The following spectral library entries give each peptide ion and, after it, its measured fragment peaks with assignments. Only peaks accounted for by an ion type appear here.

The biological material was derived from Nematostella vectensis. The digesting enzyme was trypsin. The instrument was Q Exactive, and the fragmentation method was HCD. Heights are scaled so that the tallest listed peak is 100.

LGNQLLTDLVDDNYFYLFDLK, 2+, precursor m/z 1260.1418
260.198[25] [y2],
375.224[28] [y3],
396.187[36] [b4-17],
413.213[37] [b4],
509.270[37] [b5-17],
522.288[34] [y4],
526.299[35] [b5],
635.371[30] [y5],
1222.609[29] [y9],
1452.658[100] [y11],
1551.758[35] [y12],
1880.881[47] [y15]
Conf.: 99%

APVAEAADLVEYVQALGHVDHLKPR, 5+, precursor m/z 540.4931
201.123[45] [internal DL-28],
213.159[18] [internal LV],
228.134[29] [internal VQ],
229.119[39] [internal DL],
235.144[42] [internal YV-28],
242.150[19] [internal ALG],
263.139[18] [internal YV],
265.118[43] [internal EY-28],
268.165[20] [b3],
272.171[34] [y2],
293.113[24] [internal EY],
299.171[17] [internal VQA],
300.154[23] [internal VAE],
325.709[14] [y5^2],
339.203[15] [b4],
392.182[14] [internal VEY],
397.207[20] [internal PVAE],
400.265[18] [y3],
462.235[28] [internal YVQA],
468.245[30] [b5],
501.289[18] [y8^2],
529.797[70] [y9^2],
586.338[48] [y10^2],
610.318[14] [b7],
621.857[100] [y11^2],
650.411[33] [y5],
676.881[26] [y12-18^2],
677.376[95] [y12-17^2],
685.886[69] [y12^2],
725.346[87] [b8],
735.419[52] [y13^2],
765.438[23] [y6],
816.951[32] [y14^2],
838.430[37] [b9],
864.509[15] [y7],
1058.588[15] [y9]
Conf.: 99%

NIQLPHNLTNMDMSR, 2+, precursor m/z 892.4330
175.119[9] [y1],
200.139[50] [a2],
228.134[36] [b2],
235.119[13] [internal PH],
242.150[12] [internal IQ],
262.152[4] [y2],
338.181[4] [b3-18],
339.166[8] [b3-17],
356.193[56] [b3],
393.190[25] [y3],
469.278[10] [b4],
609.775[13] [y10^2],
649.782[3] [y11-17^2],
658.294[31] [y11^2],
769.868[3] [y13-18^2],
770.356[7] [y13-17^2],
854.352[9] [y7],
883.915[12] [parent-17^2],
967.434[12] [y8],
1081.477[18] [y9],
1218.539[9] [y10],
1297.579[3] [y11-18],
1315.589[100] [y11],
1428.667[10] [y12],
1556.708[5] [y13]
Conf.: 99%

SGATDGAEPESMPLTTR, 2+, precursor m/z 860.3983
145.060[7] [b2],
175.118[6] [y1],
216.098[8] [b3],
244.091[5] [internal DGA],
276.165[3] [y2],
299.136[8] [b4-18],
317.145[5] [b4],
345.138[6] [internal GATD],
414.159[6] [b5-18],
432.174[6] [b5],
471.181[8] [b6-18],
542.220[9] [b7-18],
587.350[23] [y5],
671.258[6] [b8-18],
689.269[6] [b8],
718.384[5] [y6],
788.368[5] [y15^2],
805.423[10] [y7],
1031.518[100] [y9],
1142.544[4] [y10-18],
1160.561[18] [y10],
1231.592[5] [y11],
1288.623[14] [y12],
1403.654[9] [y13]
Conf.: 99%